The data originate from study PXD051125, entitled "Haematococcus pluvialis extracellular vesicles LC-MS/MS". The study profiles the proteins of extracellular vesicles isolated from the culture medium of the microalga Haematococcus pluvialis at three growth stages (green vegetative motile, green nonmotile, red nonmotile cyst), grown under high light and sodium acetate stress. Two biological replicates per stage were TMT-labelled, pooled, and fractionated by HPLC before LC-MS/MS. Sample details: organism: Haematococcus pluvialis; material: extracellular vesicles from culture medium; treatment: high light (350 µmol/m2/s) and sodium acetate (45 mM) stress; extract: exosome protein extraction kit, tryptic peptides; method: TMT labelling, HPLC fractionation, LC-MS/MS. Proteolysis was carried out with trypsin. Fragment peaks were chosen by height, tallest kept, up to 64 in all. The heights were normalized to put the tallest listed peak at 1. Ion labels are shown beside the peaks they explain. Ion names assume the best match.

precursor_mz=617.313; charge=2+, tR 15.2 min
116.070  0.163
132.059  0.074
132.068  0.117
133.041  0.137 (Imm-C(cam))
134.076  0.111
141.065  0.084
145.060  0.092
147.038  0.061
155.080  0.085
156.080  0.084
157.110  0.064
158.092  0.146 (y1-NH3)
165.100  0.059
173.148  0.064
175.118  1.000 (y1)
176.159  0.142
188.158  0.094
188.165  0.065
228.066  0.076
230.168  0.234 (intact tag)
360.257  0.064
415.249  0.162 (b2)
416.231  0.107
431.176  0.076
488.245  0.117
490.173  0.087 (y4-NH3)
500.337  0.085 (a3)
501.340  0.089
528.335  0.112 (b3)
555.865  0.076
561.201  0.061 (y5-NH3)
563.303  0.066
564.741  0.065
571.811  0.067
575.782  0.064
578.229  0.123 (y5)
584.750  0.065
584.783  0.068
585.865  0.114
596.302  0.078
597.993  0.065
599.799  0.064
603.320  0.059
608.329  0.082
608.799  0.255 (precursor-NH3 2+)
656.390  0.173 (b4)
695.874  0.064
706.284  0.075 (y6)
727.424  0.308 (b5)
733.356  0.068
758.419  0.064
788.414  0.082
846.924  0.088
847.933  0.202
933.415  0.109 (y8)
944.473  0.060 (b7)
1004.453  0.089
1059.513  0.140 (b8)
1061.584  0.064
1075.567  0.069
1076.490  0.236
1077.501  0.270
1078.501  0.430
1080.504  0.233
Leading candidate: [TMT6plex]-ANLQAC[Carbamidomethyl]GDR, almost certain, 99%
Calculated mass: 1232.6135 Da | Intensity explained: 41% | Neutral mass: 1232.611 Da | Peptide ends: one end was not made by the enzyme | Order not shown by the fragments: C6-G7